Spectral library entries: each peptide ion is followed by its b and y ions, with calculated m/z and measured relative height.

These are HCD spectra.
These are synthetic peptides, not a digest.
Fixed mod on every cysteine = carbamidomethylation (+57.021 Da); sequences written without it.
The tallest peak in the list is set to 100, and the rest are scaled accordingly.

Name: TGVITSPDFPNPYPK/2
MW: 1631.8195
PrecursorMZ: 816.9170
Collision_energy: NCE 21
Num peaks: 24
159.076 3 b2
244.166 22 y2
258.145 45 b3
371.229 29 b4
472.277 21 b5
504.282 8 y4
537.766 4 y9++
559.309 29 b6
581.282 4 y10++
618.325 1 y5
631.806 1 y11++
688.348 26 y12++
715.377 15 y6
737.882 4 y13++
771.388 1 b8
862.446 7 y7
918.457 7 b9
977.473 3 y8
1074.526 100 y9
1129.552 4 b11
1161.557 49 y10
1262.605 66 y11
1375.689 12 y12
1389.668 11 b13

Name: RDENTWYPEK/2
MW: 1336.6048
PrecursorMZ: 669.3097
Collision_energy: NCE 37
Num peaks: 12
147.113 40 y1
272.135 8 b2
276.155 28 y2
373.208 100 y3
401.178 11 b3
401.678 4 b6++
515.221 12 b4
536.271 12 y4
616.269 60 b5
802.348 71 b6
965.411 62 b7
1191.506 8 b9

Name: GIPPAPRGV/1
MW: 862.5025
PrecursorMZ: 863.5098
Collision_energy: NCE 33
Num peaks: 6
171.113 6 b2
268.166 12 b3
428.262 36 y4
596.352 15 y6
689.409 21 b7
693.404 100 y7

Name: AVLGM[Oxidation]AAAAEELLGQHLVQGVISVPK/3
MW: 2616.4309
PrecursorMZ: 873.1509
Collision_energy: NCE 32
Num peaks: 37
147.113 9 y1
171.113 47 b2
244.166 100 y2
284.197 8 b3
341.218 10 b4
343.234 7 y3
430.266 15 y4
488.254 6 b5
543.350 8 y5
559.291 6 b6
588.859 4 y11++
630.328 5 b7
681.399 6 y13++
699.440 7 y7
701.365 3 b8
737.941 5 y14++
772.402 2 b9
794.483 5 y15++
827.499 8 y8
846.443 1 b17++
859.004 5 y16++
923.525 10 y17++
926.567 9 y9
959.044 20 y18++
988.517 1 b20++
994.562 27 y19++
1030.081 24 y20++
1039.651 6 y10
1065.599 20 y21++
1139.117 3 y22++
1143.571 2 b12
1167.628 13 y23++
1176.710 10 y11
1224.170 4 y24++
1304.769 4 y12
1361.790 13 y13
1474.874 5 y14

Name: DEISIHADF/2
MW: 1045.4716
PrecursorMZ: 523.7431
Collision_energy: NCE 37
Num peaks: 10
166.086 44 y1
245.077 100 b2
281.113 4 y2
348.172 3 b6++
445.193 3 b4
489.209 76 y4
602.293 9 y5
689.325 38 y6
802.409 17 y7
881.400 2 b8

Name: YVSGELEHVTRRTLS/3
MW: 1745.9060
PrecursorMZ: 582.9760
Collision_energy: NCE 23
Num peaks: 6
263.139 17 b2
350.171 1 b3
606.346 1 y10++
699.378 6 y12++
742.894 100 y13++
792.429 6 y14++

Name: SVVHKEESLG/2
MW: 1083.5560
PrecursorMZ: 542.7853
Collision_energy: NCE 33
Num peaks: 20
187.108 100 b2
189.123 30 y2
276.155 4 y3
286.176 10 b3
340.690 2 b6++
400.201 38 y7++
405.211 9 b7++
423.235 26 b4
448.727 26 b8++
449.735 45 y8++
499.269 3 y9++
505.269 11 b9++
534.241 2 y5
551.330 15 b5
662.336 47 y6
680.373 17 b6
799.394 66 y7
809.415 29 b7
896.447 32 b8
898.463 35 y8